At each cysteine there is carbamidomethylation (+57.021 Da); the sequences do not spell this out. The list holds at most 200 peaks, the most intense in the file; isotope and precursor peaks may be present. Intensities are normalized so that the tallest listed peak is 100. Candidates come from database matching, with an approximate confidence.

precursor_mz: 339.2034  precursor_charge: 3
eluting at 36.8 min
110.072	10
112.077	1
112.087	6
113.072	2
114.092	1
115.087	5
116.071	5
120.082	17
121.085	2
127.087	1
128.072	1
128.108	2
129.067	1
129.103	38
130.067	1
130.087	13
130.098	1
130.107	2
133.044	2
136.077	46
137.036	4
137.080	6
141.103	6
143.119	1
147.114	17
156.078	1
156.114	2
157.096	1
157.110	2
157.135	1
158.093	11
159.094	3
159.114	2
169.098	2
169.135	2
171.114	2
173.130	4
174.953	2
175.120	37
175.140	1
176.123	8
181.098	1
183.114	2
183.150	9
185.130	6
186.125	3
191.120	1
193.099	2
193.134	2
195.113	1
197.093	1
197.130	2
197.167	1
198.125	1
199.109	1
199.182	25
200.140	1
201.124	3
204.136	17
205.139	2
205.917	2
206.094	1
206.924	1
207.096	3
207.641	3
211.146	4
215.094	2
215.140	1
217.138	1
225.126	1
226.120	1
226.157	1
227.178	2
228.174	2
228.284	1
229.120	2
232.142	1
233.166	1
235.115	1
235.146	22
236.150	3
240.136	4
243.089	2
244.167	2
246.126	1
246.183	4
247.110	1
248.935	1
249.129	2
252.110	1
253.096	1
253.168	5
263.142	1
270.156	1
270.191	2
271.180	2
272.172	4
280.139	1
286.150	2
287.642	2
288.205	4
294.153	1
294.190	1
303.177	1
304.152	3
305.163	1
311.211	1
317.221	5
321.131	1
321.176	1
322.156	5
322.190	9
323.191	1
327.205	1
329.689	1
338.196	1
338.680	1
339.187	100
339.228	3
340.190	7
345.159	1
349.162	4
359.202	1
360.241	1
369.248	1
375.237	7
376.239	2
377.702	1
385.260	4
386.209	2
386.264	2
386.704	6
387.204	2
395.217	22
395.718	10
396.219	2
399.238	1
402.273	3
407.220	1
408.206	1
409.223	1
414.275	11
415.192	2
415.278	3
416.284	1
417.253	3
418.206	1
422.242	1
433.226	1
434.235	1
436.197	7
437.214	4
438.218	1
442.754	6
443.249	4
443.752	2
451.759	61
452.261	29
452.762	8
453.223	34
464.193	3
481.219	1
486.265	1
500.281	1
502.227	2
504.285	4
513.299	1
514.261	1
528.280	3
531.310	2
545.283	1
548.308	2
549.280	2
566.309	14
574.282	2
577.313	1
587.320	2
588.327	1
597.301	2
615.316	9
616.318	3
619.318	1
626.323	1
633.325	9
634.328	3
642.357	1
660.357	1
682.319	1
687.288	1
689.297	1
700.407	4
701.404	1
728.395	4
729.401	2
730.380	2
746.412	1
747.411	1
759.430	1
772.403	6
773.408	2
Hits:
  LIREESLR (0.99)
Modified residues: none
Chemical formula: C43H78N14O14
Matched intensity: 33%
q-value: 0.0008
Precursor neutral mass: 1014.588 Da
Order not fixed by the main ion series: none
Ion assignments: 451.76 -> y7 2+, 175.12 -> y1, 452.26 -> y7 2+ iso1, 199.18 -> a2, 395.22 -> y6 2+, 158.09 -> y1-NH3, 395.72 -> y6 2+ iso1, 615.32 -> y5-H2O, 633.33 -> y5, 176.12 -> y1 iso1, 452.76 -> y7 2+ iso2, 375.24 -> y3, 442.75 -> y7-H2O 2+, 772.40 -> y6-NH3, 386.70 -> y6-NH3 2+, 112.09 -> imm(R-NH3), 288.21 -> y2, 700.41 -> a6, 728.40 -> b6, 443.25 -> y7-NH3 2+, 504.29 -> y4, 634.33 -> y5 iso1, 528.28 -> int(IREE), 616.32 -> y5-H2O iso1, 159.09 -> y1-NH3 iso1, 387.20 -> y6-NH3 2+ iso1, 376.24 -> y3 iso1, 227.18 -> b2, 443.75 -> y7-NH3 2+ iso1, 157.11 -> y1-H2O, 386.21 -> y6-H2O 2+, 502.23 -> int(REES), 271.18 -> y2-NH3, 396.22 -> y6 2+ iso2, 729.40 -> b6 iso1, 773.41 -> y6-NH3 iso1, 701.40 -> a6 iso1, 399.24 -> int(IRE)

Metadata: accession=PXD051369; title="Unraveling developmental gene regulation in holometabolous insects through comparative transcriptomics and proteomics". Sample species: Bombyx mori. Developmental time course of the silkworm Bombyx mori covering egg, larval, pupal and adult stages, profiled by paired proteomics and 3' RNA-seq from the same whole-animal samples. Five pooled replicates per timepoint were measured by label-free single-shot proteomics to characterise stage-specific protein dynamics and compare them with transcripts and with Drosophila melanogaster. Sample conditions: material: whole animal; time: egg, freshly laid (white); stage: egg. Proteolysis: trypsin. Data were collected with HCD fragmentation on Orbitrap Exploris 480.